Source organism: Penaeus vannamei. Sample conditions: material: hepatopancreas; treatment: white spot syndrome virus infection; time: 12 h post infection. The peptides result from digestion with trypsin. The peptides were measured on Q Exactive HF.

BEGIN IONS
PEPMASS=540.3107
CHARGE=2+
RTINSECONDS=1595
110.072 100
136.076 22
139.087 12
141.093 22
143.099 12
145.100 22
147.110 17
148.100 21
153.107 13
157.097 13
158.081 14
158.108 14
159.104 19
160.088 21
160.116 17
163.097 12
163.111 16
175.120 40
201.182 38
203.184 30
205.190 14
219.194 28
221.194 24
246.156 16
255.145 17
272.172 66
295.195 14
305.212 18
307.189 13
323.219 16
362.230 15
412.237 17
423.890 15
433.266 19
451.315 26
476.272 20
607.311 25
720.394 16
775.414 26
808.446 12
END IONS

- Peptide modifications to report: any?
  The answer is yes: an iTRAQ 8-plex tag on the N-terminus.

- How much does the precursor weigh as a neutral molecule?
  Subtract 1.00728 from the m/z and multiply the result by 2: 1078.607 Da.

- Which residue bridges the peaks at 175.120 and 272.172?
  The observed gap, 97.052, agrees with the residue mass of proline (P), 97.053.

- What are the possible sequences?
  [iTRAQ8plex]-GAVFEPR (prob. 0.95)

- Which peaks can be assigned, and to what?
  175.120 y1; 255.145 y2-NH3; 272.172 y2; 305.212 intact tag; 362.230 b1; 433.266 b2; 808.446 b5

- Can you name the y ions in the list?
  y1 and y2.

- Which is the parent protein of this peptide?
  Neurofilament protein (C7M84_016926, A0A3R7SKV7), residues 1644 to 1650 (shared; other genes: 1).